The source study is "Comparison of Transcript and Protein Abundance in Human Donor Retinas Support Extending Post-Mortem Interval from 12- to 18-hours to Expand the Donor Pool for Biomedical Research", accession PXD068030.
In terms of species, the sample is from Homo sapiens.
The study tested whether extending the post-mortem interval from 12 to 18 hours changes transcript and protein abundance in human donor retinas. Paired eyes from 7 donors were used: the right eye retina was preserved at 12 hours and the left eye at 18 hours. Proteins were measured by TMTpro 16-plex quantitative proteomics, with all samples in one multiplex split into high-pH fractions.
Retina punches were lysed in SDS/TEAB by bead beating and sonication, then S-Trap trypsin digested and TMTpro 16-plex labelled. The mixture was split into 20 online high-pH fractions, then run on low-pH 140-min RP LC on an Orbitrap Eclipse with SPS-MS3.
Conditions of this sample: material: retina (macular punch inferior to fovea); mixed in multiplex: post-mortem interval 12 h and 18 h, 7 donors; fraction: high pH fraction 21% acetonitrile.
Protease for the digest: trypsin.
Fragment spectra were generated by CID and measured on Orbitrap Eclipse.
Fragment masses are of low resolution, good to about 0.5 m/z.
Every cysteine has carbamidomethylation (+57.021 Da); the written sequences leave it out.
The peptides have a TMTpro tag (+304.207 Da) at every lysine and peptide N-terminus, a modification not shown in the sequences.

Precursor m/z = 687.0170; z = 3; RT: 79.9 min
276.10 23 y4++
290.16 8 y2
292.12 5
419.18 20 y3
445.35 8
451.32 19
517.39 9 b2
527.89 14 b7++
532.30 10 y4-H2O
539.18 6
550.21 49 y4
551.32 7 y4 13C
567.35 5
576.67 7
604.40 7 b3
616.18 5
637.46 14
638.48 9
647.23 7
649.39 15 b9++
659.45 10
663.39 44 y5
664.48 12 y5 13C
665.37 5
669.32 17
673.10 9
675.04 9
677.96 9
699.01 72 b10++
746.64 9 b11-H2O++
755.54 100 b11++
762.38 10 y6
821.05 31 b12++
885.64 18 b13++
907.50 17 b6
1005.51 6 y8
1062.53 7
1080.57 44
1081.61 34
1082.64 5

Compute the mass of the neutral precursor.
By the relation M = (m/z − 1.00728) × 3, M is 2058.029 Da.

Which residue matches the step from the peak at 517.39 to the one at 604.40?
The match is serine (S): gap 87.01, residue mass 87.03.

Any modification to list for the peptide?
Nope.

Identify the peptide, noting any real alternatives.
LVSSSEFDQVLMEDR
ID confidence: near certain, 99%

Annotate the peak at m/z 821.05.
m/z 821.05 is due to b12++, that is, the first 12 residues (LVSSSEFDQVLM), charge 2+.